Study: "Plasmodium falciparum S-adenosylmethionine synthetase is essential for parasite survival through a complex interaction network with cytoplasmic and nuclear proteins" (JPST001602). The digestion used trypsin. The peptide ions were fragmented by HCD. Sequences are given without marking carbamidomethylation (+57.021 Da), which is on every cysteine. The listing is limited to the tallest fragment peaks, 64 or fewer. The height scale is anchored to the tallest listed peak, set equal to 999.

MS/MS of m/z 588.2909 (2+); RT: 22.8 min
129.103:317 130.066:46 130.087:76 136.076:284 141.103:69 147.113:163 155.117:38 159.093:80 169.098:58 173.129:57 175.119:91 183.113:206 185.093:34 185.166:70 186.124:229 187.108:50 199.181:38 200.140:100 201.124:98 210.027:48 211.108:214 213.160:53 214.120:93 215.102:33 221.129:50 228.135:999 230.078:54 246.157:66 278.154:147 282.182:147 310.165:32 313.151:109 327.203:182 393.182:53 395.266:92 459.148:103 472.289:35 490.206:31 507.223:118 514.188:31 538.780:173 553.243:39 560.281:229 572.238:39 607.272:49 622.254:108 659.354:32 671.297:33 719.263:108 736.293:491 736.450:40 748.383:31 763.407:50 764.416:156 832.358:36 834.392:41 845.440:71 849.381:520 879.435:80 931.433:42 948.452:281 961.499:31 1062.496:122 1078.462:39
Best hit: LNVINDNDMK
Certainty: 0.99
Mods: none
Calculated mass: 1174.5652 Da
Precursor error: +1.7 ppm
Matched intensity: 61%
Backbone bonds with an ion: 9 of 9
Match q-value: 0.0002
Measured neutral mass: 1174.567 Da
Stretches of unproven order: none
Fragment matches:
y1-H2O	129.103
y1-NH3	130.087
y1	147.113
int(VI-CO)	185.166
int(NV-CO)	186.124
a2	200.140
b2-NH3	211.108
int(VI)	213.160
int(NV)	214.120
b2	228.135
int(ND)	230.078
y2	278.154
b3	327.203
y3	393.182
int(NDND)	459.148
y4	507.223
y5	622.254
y6-NH3	719.263
y6	736.293
y7-NH3	832.358
y7	849.381
y8-NH3	931.433
y8	948.452
y9	1062.496